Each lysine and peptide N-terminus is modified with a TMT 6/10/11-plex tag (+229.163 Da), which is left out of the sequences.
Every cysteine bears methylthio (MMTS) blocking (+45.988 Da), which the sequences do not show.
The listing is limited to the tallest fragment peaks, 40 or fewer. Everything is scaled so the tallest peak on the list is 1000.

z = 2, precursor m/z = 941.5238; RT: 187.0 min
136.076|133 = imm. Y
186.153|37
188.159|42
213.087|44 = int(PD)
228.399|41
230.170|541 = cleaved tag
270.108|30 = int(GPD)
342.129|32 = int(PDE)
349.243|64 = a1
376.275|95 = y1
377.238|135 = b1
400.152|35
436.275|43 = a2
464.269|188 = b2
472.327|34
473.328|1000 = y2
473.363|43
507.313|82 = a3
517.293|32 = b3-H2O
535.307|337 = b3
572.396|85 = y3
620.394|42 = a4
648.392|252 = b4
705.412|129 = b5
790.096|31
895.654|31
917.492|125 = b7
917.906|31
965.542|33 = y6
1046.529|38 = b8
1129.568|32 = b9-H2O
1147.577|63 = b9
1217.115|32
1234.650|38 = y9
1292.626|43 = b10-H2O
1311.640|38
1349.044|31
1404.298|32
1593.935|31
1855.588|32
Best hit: FSALGPDETYVPK
Certainty: high
Mods: only the fixed ones
Theoretical neutral mass: 1881.0290 Da
Mass error: +2.2 ppm
Explained intensity: 87%
Source protein: Albumin (ALB, P49065)
Protein positions: 512-524
Species: Oryctolagus cuniculus
Precursor neutral mass: 1881.033 Da
Cleavage: one end was not made by the enzyme
Order not fixed by the main ion series: P6-D7

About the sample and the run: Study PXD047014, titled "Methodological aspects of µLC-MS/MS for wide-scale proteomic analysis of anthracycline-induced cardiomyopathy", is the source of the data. Organism(s): Oryctolagus cuniculus. Conditions of this sample: strain: New Zealand White; material: left ventricular myocardium; tmt channels: daunorubicin-treated and saline control, 3 animals each. Cleavage enzyme: trypsin. Data were collected with HCD fragmentation on Q Exactive.